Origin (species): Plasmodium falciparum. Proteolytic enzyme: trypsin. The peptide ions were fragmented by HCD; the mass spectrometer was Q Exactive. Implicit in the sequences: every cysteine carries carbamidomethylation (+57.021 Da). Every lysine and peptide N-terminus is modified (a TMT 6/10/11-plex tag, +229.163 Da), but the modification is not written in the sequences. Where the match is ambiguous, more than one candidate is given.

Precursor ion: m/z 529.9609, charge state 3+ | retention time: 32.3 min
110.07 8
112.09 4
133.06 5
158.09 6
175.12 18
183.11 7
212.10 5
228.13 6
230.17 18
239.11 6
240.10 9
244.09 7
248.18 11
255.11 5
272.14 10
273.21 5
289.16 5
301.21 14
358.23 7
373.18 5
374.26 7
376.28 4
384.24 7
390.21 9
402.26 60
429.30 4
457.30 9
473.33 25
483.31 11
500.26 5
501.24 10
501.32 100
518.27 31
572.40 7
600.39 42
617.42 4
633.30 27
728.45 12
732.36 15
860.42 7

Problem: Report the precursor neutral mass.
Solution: M = (m/z − 1.00728) × 3 = 1586.861 Da.

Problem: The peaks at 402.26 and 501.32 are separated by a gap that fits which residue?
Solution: Gap 99.06: valine (V), residue mass 99.07.

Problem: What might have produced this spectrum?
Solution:
* ATVVQQVDQTNR, high

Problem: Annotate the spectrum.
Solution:
112.09: imm(R-NH3)
158.09: y1-NH3+
175.12: y1+
228.13: internal-VQ
230.17: intact tag
244.09: internal-DQ
272.14: y2-NH3+
273.21: a1+
289.16: y2+
301.21: b1+
373.18: y3-NH3+
374.26: a2+
384.24: b2-H2O+
390.21: y3+
402.26: b2+
473.33: a3+
483.31: b3-H2O+
500.26: y4-H2O+
501.24: y4-NH3+
501.32: b3+
518.27: y4+
572.40: a4+
600.39: b4+
633.30: y5+
728.45: b5+
732.36: y6+
860.42: y7+

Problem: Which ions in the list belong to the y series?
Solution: y1, y2, y3, y4, y5, y6 and y7.

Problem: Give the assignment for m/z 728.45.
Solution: The ion b5+ gives the peak at m/z 728.45; it corresponds to the first 5 residues (ATVVQ), charge 1+.

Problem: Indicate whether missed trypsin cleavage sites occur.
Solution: No site was missed.

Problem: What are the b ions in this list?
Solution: b1, b2, b3, b4 and b5.